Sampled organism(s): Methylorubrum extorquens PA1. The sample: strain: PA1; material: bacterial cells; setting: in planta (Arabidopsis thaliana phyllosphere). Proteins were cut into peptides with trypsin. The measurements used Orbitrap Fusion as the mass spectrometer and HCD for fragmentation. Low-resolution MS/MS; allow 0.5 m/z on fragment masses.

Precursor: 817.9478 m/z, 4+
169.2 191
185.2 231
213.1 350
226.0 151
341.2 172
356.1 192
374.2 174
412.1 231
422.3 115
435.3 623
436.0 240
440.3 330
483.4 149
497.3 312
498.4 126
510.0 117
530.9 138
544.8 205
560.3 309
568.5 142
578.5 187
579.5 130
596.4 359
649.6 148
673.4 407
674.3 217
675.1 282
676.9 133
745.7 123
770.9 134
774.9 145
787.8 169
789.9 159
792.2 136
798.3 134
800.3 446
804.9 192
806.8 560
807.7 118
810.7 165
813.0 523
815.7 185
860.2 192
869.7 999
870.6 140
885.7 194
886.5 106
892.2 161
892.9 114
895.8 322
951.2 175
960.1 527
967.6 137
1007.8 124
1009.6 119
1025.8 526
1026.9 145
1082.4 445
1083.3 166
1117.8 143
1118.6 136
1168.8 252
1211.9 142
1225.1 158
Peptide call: IVAGVGVPQLTALMEAVEAAHGADVPVIADGGIK
Assignment confidence: near certain, 99%
Runners-up: none close
Modified residues: none
Mass error: +2.6 ppm
Protein match: Inosine-5'-monophosphate dehydrogenase (guaB, A0A1S1P243)
Protein positions: 317-350
Protein's organism: Methylorubrum extorquens
Neutral mass: 3267.762 Da
Identified fragments:
169.2 191 unassigned
185.2 231 a2
213.1 350 b2
226.0 151 unassigned
341.2 172 b4
356.1 192 unassigned
374.2 174 y4
412.1 231 unassigned
422.3 115 b5-H2O
435.3 623 y9++
436.0 240 unassigned
440.3 330 b5
483.4 149 unassigned
497.3 312 b6
498.4 126 b6 isotope
510.0 117 unassigned
530.9 138 unassigned
544.8 205 unassigned
560.3 309 y6
568.5 142 unassigned
578.5 187 unassigned
579.5 130 unassigned
596.4 359 b7
649.6 148 unassigned
673.4 407 y7
674.3 217 y7 isotope
675.1 282 unassigned
676.9 133 unassigned
745.7 123 unassigned
770.9 134 unassigned
774.9 145 unassigned
787.8 169 unassigned
789.9 159 unassigned
792.2 136 unassigned
798.3 134 unassigned
800.3 446 unassigned
804.9 192 unassigned
806.8 560 unassigned
807.7 118 unassigned
810.7 165 unassigned
813.0 523 unassigned
815.7 185 unassigned
860.2 192 y18++
869.7 999 y9
870.6 140 y9 isotope
885.7 194 unassigned
886.5 106 unassigned
892.2 161 unassigned
892.9 114 unassigned
895.8 322 y19++
951.2 175 unassigned
960.1 527 y20++
967.6 137 unassigned
1007.8 124 unassigned
1009.6 119 unassigned
1025.8 526 y21++
1026.9 145 unassigned
1082.4 445 y22++
1083.3 166 unassigned
1117.8 143 y23++
1118.6 136 unassigned
1168.8 252 unassigned
1211.9 142 unassigned
1225.1 158 y25++